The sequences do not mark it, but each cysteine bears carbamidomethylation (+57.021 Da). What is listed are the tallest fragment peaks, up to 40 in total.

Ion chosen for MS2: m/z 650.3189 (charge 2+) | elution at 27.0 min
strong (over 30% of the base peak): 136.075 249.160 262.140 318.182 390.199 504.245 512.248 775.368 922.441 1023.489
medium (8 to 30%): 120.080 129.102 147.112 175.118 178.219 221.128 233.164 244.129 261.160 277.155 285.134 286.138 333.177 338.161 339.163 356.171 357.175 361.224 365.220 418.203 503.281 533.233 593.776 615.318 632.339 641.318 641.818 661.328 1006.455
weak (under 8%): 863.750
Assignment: IYTFNKDQDR, probability 0.99
Molecular formula: C57H86N16O19; Theoretical neutral mass: 1298.6255 Da; Precursor error: -1.7 ppm; Explained intensity: 43%; Bonds covered: 8 of 9; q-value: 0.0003; Protein match: UBX domain-containing protein 6 (UBXN6, Q9BZV1); Protein positions: 161-170; Precursor neutral mass: 1298.623 Da; Stretches of unproven order: Q8-D9
Fragment matches:
mz,ion
120.080,Imm-F
136.075,Imm-Y
175.118,y1
244.129,int(KD)
249.160,a2
277.155,b2
418.203,y3
512.248,y8(2+)
533.233,y4
593.776,y9(2+)
641.318,precursor-H2O(2+)
661.328,y5
775.368,y6
922.441,y7
1006.455,y8-NH3
1023.489,y8

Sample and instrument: Origin (species): Homo sapiens. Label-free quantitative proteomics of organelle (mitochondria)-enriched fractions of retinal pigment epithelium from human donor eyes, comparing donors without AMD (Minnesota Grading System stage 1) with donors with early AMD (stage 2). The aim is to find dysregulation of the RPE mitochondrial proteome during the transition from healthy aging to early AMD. Sample details: material: retinal pigment epithelium, organelle-enriched fraction; clinical group: early AMD (Minnesota Grading System stage 2). Proteolysis was carried out with trypsin. Mass spectrometer: Orbitrap Fusion Lumos.